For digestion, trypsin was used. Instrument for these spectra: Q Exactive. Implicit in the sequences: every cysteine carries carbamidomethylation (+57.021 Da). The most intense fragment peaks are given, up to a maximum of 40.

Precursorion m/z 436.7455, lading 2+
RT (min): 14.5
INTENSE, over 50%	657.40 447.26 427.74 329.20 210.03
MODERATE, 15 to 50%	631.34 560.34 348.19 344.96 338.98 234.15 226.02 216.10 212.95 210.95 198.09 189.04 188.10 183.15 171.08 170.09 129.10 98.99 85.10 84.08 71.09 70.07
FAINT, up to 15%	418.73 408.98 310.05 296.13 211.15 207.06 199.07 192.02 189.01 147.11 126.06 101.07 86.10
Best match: QSPIVNSK
Reliability: 99%
Mods: none; Observed mass: 871.476 Da; Order taken from the database: Q1-S2
Explained peaks: {"imm P": 70.07, "imm K-NH3": 84.08, "imm L/I": 86.10, "a1": 101.07, "y1-H2O": 129.10, "y1": 147.11, "int PI-CO": 183.15, "a2": 188.10, "b2-H2O": 198.09, "b2-NH3": 199.07, "int PI": 211.15, "b2": 216.10, "y2": 234.15, "b3-NH3": 296.13, "y6²⁺": 329.20, "y3": 348.19, "precursor-H2O²⁺": 427.74, "y4": 447.26, "y5": 560.34, "y6": 657.40}